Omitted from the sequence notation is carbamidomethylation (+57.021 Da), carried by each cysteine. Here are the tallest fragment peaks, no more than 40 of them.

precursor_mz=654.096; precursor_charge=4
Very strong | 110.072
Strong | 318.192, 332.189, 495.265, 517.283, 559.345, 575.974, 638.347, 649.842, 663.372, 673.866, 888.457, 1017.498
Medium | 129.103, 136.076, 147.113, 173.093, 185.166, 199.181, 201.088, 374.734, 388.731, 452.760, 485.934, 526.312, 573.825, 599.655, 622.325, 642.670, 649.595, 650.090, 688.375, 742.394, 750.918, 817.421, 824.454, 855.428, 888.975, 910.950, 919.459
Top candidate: RLQQHIQELEAHLEAEEGARQK
Confidence in the match: confident
Molecular formula: C110H181N37O37
Source protein: Myosin-14 (MYH14, Q7Z406)
Organism: Homo sapiens
Order taken from the database: R1-Q4, E17-Q21
Ions assigned:
imm(H) 110.072
b5++ 332.189
b5+ 663.372
b12+++ 495.265
b11++ 673.866
b14+++ 575.974
parent-NH3++++ 649.842
b10++ 638.347
b8++ 517.283
y8+ 888.457
y9+ 1017.498
parent-NH3++++ isotope 650.090
b4+ 526.312
b6++ 388.731
b7++ 452.760
b15+++ 599.655
y16++ 919.459
EA internal 201.088
y1+ 147.113
y7+ 817.421
y16-NH3++ 910.950
y6+ 688.375
y1-H2O+ 129.103
parent-H2O++++ 649.595
b9++ 573.825
y15++ 855.428
b12++ 742.394
b16+++ 642.670
EA-CO internal 173.093

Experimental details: Species sampled: Homo sapiens. Recorded for this sample: method: Q Exactive, LC-MS/MS. The protein sample was treated with trypsin for digestion. Fragmentation | HCD.